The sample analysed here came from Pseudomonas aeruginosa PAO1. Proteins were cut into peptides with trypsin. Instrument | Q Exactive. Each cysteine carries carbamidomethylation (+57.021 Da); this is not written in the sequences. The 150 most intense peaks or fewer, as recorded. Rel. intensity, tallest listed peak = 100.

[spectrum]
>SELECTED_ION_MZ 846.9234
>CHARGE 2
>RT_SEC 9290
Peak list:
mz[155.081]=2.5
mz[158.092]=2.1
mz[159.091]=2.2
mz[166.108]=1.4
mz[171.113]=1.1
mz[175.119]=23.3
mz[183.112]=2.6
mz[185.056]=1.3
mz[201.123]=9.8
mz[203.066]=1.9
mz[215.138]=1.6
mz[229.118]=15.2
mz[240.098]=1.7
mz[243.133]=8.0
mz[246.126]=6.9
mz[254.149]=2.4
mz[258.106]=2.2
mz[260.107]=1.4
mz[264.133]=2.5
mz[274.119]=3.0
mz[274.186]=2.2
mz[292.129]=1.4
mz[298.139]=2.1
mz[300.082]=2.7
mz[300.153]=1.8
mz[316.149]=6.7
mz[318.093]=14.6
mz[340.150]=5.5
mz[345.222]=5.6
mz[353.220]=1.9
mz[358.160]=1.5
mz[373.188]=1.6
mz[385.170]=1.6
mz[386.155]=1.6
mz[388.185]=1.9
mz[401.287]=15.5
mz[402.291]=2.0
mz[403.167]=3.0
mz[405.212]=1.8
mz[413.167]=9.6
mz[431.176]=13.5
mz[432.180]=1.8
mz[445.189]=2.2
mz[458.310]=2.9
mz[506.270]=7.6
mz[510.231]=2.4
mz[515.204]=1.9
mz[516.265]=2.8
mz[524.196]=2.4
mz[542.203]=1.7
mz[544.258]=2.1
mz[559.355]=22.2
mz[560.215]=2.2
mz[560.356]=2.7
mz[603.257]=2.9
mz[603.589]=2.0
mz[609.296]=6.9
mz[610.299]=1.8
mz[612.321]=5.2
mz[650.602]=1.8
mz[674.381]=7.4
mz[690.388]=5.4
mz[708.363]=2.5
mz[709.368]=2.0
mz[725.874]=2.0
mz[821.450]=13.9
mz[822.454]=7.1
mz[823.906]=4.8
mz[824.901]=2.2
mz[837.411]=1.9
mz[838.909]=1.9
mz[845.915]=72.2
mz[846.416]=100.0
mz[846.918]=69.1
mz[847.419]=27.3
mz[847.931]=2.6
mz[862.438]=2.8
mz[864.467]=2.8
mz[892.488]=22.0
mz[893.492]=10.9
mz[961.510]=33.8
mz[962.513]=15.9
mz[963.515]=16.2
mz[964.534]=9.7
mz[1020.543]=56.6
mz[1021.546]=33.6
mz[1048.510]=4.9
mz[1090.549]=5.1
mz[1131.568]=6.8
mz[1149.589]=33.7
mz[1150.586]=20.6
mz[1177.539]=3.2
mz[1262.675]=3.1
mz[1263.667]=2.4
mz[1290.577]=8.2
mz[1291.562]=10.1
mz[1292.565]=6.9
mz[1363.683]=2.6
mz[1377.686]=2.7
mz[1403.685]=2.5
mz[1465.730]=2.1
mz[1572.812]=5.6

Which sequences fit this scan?
LDSDLEGAAFDTLAVR (0.99)

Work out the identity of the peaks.
158.092: y1-NH3, 171.113: internal-AV, 175.119: y1, 185.056: internal-DS-H2O, 201.123: a2, 203.066: internal-DS, 215.138: internal-TL, 229.118: b2, 240.098: internal-EGA-H2O, 243.133: internal-LE, 258.106: internal-EGA, 274.186: y2, 298.139: b3-H2O, 300.082: internal-DSD-H2O, 300.153: internal-LEG, 316.149: b3, 318.093: internal-DSD, 340.150: internal-DLE-H2O, 345.222: y3, 358.160: internal-DLE, 413.167: b4-H2O, 431.176: b4, 432.180: b4+i, 445.189: internal-SDLE, 458.310: y4, 516.265: a5, 544.258: b5, 559.355: y5, 560.356: y5+i, 674.381: y6, 821.450: y7, 822.454: y7+i, 846.918: precursor^2, 847.419: precursor^2+i, 892.488: y8, 893.492: y8+i, 963.515: y9, 1020.543: y10, 1021.546: y10+i, 1131.568: y11-H2O, 1149.589: y11, 1150.586: y11+i, 1262.675: y12, 1377.686: y13

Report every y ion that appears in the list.
y1, y2, y3, y4, y5, y6, y7, y8, y9, y10, y11, y12 and y13.